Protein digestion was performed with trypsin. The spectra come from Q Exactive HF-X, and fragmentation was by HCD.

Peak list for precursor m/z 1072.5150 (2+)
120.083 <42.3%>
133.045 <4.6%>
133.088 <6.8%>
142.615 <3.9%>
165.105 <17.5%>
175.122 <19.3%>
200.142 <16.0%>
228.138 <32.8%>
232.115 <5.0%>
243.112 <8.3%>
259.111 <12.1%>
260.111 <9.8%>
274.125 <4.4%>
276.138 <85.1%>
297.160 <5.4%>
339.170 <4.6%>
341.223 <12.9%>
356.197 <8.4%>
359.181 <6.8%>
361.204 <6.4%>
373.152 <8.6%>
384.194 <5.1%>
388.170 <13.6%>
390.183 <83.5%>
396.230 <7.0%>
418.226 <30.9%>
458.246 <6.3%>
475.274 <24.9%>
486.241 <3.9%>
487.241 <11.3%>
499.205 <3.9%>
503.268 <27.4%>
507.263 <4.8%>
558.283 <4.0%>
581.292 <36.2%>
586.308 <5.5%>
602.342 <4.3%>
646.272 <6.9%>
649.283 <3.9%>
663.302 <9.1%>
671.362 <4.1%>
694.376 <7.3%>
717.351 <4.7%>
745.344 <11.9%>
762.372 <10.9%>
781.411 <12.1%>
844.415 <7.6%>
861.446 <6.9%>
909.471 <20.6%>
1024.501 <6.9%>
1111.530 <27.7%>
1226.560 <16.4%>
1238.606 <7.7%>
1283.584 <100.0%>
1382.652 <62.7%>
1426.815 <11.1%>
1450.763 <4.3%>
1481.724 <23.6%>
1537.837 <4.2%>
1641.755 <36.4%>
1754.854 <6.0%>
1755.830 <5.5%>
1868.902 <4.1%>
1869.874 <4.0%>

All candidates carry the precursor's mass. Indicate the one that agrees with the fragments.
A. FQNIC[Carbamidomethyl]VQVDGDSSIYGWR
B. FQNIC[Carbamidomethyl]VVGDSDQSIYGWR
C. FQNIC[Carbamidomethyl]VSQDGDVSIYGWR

Chosen: B (FQNIC[Carbamidomethyl]VVGDSDQSIYGWR).

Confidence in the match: 99%
Matched peaks:
- 1283.584: y11
- 276.138: b2
- 390.183: b3
- 1382.652: y12
- 120.083: imm F
- 1641.755: y14
- 581.292: y4
- 228.138: internal-NI
- 418.226: y3
- 1111.530: y9
- 503.268: b4
- 475.274: a4
- 1481.724: y13
- 909.471: y7
- 175.122: y1
- 1226.560: y10
- 200.142: internal-NI-CO
- 388.170: internal-NIC[Carbamidomethyl]
- 781.411: y6
- 259.111: b2-NH3
- 745.344: b6-NH3
- 487.241: internal-NIC[Carbamidomethyl]V
- 762.372: b6
- 260.111: internal-C[Carbamidomethyl]V
- 663.302: b5
- 373.152: b3-NH3
- 356.197: internal-QNI
- 243.112: internal-QN
- 844.415: b7-NH3
- 694.376: y5
- 1024.501: y8
- 646.272: b5-NH3
- 861.446: b7
- 359.181: internal-C[Carbamidomethyl]VV
- 361.204: y2
- 1754.854: y15
- 232.115: internal-C[Carbamidomethyl]V-CO
- 133.045: imm C(cam)
- 274.125: internal-IC[Carbamidomethyl]
- 1868.902: y16
- 486.241: b4-NH3